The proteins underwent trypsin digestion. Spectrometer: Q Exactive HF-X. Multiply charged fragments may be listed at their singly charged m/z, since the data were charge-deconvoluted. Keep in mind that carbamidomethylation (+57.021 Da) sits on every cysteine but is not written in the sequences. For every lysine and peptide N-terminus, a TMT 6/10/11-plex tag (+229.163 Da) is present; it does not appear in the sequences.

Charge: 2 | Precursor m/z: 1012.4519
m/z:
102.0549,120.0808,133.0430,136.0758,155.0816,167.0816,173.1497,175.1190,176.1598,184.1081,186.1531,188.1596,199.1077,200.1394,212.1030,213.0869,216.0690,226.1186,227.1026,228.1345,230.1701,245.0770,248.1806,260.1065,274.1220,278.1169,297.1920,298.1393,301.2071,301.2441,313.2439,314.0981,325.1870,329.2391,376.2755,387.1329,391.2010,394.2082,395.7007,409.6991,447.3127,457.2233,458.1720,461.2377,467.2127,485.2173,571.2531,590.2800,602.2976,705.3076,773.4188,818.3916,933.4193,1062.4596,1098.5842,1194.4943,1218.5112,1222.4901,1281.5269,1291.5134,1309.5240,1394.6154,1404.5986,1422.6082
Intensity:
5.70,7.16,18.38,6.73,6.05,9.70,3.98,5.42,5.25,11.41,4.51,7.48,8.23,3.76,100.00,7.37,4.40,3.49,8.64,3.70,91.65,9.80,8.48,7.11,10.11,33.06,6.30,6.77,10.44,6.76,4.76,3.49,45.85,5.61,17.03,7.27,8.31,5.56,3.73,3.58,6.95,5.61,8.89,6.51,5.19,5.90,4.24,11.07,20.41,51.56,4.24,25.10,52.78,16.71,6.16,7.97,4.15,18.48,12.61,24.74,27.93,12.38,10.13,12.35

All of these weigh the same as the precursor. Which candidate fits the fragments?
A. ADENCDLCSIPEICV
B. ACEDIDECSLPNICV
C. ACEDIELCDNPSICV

Which one? B, ACEDIDECSLPNICV. Ion matches (b and y): 3 for A, 13 for B and 7 for C.

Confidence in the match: confident
Peak identities:
230.1701 → whole tag
933.4193 → b6
705.3076 → b4
325.1870 → int. LPN
278.1169 → y2
1309.5240 → b9
818.3916 → b5
1291.5134 → b9-H2O
602.2976 → y5
1222.4901 → b8
133.0430 → immonium C(cam)
1062.4596 → b7
1281.5269 → a9
1394.6154 → a10
1422.6082 → b10
590.2800 → b3
301.2071 → b1
1404.5986 → b10-H2O
391.2010 → y3
1194.4943 → a8
260.1065 → y2-H2O
461.2377 → b2
485.2173 → int. PNIC
102.0549 → immonium E